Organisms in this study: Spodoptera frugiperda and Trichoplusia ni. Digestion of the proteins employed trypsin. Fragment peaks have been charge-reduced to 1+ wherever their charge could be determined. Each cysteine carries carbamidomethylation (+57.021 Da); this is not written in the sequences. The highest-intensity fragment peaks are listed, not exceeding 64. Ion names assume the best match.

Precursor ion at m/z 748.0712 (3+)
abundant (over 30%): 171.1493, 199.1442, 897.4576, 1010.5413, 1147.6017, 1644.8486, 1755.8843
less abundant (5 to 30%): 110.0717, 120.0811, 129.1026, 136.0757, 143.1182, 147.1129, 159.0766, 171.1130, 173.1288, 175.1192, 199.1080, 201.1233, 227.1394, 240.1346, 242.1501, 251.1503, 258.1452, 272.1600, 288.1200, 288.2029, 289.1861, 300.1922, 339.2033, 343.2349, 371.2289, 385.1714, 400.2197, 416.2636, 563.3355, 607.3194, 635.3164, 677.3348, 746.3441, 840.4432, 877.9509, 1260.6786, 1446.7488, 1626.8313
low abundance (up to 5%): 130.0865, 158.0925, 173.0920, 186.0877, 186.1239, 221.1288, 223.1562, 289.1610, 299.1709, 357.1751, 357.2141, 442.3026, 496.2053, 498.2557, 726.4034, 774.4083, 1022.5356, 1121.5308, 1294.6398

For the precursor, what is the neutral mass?
The neutral mass is 2241.192 Da, from (m/z − 1.00728) × 3.

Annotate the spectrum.
175.1192 y1; 288.2029 y2; 416.2636 y4; 563.3355 y5; 726.4034 y6; 840.4432 y7; 897.4576 y8; 1010.5413 y9; 1147.6017 y10; 1260.6786 y11; 1446.7488 y13; 774.4083 y14^2; 1644.8486 y15; 1022.5356 y19^2; 199.1442 b2; 300.1922 b3; 357.2141 b4; 158.0925 y1-NH3; 1626.8313 y15-H2O; 1755.8843 y16-NH3; 877.9509 y16-H2O^2; 339.2033 b4-H2O; 171.1493 a2; 143.1182 int GL-CO; 159.0766 int TG; 171.1130 int GL; 173.1288 int VT-CO; 199.1080 int PT; 201.1233 int VT; 223.1562 int LH-CO; 240.1346 int VTG-H2O; 242.1501 int LQ; 251.1503 int LH; 258.1452 int VTG; 272.1600 int TGL; 288.1200 int TGE; 299.1709 int GLQ; 371.2289 int VTGL; 385.1714 int PTGE; 400.2197 int TGLQ; 498.2557 int PTGEL; 635.3164 int PTGELH; 110.0717 Imm-H; 120.0811 Imm-F; 136.0757 Imm-Y

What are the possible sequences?
VVTGLQPTGELHIGNYFGAIR (99%)

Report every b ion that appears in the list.
b2, b3 and b4.